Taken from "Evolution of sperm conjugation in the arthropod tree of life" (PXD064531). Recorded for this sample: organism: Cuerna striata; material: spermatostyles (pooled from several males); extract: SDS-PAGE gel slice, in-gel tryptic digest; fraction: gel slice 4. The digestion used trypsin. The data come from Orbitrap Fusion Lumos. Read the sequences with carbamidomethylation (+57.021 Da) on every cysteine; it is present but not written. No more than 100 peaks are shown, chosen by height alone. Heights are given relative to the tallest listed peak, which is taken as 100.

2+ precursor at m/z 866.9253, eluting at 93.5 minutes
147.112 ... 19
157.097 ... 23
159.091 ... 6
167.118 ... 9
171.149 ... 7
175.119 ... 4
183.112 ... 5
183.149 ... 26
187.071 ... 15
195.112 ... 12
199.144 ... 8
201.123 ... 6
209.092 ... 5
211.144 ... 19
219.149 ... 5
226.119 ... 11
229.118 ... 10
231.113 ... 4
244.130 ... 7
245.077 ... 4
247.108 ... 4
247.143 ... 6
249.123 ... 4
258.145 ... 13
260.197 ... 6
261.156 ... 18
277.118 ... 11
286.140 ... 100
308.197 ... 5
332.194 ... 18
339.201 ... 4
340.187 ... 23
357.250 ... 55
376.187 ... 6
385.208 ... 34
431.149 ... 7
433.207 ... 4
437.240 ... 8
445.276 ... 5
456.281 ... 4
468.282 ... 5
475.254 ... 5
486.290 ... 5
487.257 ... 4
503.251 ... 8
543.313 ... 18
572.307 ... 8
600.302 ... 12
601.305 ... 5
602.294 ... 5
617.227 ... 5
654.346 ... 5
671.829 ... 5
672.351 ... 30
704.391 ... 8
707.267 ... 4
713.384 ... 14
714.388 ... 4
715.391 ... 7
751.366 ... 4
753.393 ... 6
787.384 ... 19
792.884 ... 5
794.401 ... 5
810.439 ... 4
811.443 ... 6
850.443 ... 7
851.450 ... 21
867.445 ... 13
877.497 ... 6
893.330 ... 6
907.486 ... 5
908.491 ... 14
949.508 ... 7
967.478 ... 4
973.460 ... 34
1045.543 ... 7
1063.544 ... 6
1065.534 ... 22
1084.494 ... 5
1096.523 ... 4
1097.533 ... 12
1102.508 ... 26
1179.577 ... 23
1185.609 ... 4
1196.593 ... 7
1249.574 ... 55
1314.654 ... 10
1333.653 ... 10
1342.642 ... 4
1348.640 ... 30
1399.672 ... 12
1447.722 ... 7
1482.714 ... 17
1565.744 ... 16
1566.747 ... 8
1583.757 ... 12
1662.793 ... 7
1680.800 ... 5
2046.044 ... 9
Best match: VGEVVFEWDEGEPIK
P(correct): 99%
Mods: none | Error: +0.3 ppm | Share of listed intensity explained: 55% | Precursor neutral mass: 1731.836 Da | Residues whose order the peaks leave open: V1-G2
Labelled peaks:
- b_3, 286.140
- y_10, 1249.574
- y_3, 357.250
- y_8, 973.460
- b_4, 385.208
- y_11, 1348.640
- y_6, 672.351
- y_9, 1102.508
- PI-CO internal, 183.149
- b_2, 157.097
- EPI internal, 340.187
- y_7, 787.384
- PI internal, 211.144
- y_1, 147.112
- y_5, 543.313
- GE internal, 187.071
- a_3, 258.145
- FE internal, 277.118
- EV internal, 229.118
- VV internal, 199.144
- y_12, 1447.722
- VV-CO internal, 171.149
- EV-CO internal, 201.123
- imm W, 159.091
- VF internal, 247.143
- y_2, 260.197
- VFE internal, 376.187
- y_4-H2O, 468.282
- VF-CO internal, 219.149
- y_9-H2O, 1084.494
- y_6-H2O, 654.346
- EVVF internal, 475.254
- y_4, 486.290
- FE-CO internal, 249.123
- DE internal, 245.077